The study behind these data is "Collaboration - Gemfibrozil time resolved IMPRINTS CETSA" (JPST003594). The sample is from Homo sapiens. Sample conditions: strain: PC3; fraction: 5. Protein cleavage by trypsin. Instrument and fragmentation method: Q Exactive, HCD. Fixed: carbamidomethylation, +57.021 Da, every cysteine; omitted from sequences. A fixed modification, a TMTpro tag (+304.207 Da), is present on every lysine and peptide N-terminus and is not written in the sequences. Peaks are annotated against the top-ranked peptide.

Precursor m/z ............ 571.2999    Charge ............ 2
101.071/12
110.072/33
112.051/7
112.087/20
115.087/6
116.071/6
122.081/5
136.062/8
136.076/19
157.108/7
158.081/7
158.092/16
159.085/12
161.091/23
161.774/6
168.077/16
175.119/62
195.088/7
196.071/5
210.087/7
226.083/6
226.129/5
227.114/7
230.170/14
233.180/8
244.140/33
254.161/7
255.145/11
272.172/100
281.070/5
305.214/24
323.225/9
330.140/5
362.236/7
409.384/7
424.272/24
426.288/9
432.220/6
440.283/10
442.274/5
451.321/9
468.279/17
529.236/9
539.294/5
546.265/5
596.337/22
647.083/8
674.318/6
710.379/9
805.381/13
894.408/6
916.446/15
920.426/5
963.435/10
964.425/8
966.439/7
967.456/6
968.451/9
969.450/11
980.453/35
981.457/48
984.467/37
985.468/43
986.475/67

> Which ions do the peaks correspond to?
175.119 y(1), 432.220 y(4), 546.265 y(5), 674.318 y(6), 468.279 b(1), 596.337 b(2), 710.379 b(3), 157.108 y(1)-H2O, 158.092 y(1)-NH3, 529.236 y(5)-NH3, 440.283 a(1), 101.071 imm(Q), 112.087 imm(R-NH3), 136.076 imm(Y), 305.214 cleaved tag

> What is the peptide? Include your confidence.
- YQNGAER - 0.85
- other - 0.15

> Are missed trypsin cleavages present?
None were missed.